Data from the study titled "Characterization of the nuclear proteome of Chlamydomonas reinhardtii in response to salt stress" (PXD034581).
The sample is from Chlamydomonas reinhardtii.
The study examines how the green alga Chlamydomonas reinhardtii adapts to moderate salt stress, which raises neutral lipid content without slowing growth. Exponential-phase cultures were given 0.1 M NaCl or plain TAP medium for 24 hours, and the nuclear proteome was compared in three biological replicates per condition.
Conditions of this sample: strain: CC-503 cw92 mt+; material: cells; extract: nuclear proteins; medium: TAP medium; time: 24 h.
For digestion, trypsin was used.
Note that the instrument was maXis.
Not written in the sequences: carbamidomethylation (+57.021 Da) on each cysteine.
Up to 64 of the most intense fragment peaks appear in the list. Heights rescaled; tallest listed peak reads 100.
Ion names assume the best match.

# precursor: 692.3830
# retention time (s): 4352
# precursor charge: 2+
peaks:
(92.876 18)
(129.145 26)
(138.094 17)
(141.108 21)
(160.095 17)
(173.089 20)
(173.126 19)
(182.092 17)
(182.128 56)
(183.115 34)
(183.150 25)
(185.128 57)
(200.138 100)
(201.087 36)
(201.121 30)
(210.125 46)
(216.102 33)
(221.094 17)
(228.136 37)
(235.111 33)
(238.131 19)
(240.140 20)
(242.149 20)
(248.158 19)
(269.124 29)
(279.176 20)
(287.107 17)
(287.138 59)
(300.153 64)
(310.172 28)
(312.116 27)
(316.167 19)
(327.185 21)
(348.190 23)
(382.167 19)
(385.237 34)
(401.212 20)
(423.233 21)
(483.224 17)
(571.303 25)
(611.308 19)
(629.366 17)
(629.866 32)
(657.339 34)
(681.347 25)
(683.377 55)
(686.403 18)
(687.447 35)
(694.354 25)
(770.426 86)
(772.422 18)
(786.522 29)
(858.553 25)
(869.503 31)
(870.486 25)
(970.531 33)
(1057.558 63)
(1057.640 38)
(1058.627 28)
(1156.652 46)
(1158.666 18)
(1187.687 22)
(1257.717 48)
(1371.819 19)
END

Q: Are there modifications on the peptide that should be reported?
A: Modifications to report: none.

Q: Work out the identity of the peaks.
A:
* 423.233 = y3
* 657.339 = y5
* 770.426 = y6
* 869.503 = y7
* 970.531 = y8
* 1057.558 = y9
* 1156.652 = y10
* 228.136 = b2
* 210.125 = b2-H2O
* 310.172 = b3-NH3
* 200.138 = a2
* 683.377 = prec-H2O++
* 483.224 = internal SFFT

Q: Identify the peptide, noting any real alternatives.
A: QVVSTVISFFTR [0.99]

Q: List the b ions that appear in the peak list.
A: b2.

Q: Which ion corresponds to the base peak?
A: m/z: 200.138 | Ion: a2 | Description: the first 2 residues (QV), charge 1+, minus CO

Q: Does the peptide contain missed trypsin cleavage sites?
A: Zero.

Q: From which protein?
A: DNA-directed RNA polymerase subunit (CHLRE_12g529600v5, A0A2K3D4R2), residues 888 to 899.